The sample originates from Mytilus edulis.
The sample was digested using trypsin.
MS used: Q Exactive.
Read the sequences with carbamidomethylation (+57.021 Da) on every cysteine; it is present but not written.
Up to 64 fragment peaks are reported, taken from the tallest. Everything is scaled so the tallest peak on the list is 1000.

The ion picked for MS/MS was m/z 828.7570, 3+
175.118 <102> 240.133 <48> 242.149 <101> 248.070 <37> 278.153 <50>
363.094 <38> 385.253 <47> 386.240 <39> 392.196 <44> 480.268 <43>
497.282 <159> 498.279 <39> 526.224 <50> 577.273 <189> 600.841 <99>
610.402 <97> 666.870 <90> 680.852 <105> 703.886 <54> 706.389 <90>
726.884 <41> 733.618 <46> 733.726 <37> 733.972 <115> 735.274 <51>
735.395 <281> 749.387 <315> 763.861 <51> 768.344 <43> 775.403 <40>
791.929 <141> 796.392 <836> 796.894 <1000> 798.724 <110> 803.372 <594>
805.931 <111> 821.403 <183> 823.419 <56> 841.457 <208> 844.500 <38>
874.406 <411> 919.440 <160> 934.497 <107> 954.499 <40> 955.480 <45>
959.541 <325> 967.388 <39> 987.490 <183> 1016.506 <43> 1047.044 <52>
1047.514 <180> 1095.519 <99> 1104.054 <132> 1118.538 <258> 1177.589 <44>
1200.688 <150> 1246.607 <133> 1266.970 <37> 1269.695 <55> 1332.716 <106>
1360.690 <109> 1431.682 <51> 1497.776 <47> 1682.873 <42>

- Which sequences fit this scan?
  LAGIVRPHDLQCHLAPEGQNMK
Estimated probability: 99%
Other contenders: none close

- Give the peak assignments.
  m/z 242.149: b3
m/z 278.153: y2
m/z 392.196: y3
m/z 480.268: b9 2+
m/z 526.224: PEGQN internal
m/z 577.273: y5
m/z 600.841: b11 2+
m/z 610.402: b6
m/z 680.852: b12 2+
m/z 749.387: b13 2+
m/z 803.372: y7
m/z 805.931: b14 2+
m/z 841.457: b15 2+
m/z 844.500: b8
m/z 874.406: y8
m/z 954.499: b17 2+
m/z 959.541: b9
m/z 987.490: y9
m/z 1047.044: b19 2+
m/z 1104.054: b20 2+
m/z 1177.589: y21-NH3 2+
m/z 1200.688: b11
m/z 1332.716: a12
m/z 1360.690: b12
m/z 1497.776: b13

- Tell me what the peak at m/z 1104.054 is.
  mz=1104.054; ion=b20 2+; description=the first 20 residues (LAGIVRPHDLQCHLAPEGQN), charge 2+

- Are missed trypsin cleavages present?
  No, none.

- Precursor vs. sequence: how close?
  The error is -1.4 ppm, given a calculated m/z of 828.7581.

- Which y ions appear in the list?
  y2, y3, y5, y7, y8 and y9.